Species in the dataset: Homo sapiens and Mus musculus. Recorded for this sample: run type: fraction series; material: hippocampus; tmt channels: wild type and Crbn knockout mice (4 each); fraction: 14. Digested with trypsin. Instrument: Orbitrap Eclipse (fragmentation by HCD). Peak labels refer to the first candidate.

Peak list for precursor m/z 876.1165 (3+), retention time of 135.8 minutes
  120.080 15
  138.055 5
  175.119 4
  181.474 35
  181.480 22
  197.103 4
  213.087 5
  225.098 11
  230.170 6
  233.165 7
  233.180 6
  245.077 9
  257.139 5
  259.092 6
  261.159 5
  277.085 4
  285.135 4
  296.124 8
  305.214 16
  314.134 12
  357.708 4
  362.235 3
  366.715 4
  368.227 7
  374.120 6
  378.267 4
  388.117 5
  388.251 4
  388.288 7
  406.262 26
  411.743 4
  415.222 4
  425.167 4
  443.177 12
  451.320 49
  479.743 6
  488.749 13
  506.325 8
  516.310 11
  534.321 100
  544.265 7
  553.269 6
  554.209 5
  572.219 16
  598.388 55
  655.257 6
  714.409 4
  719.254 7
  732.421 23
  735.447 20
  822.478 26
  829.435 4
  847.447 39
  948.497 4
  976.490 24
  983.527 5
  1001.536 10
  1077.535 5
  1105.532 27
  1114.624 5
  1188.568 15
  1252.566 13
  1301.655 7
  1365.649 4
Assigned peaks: no ion series assigned
Potential peptides: unassigned
Precursor neutral mass: 2625.328 Da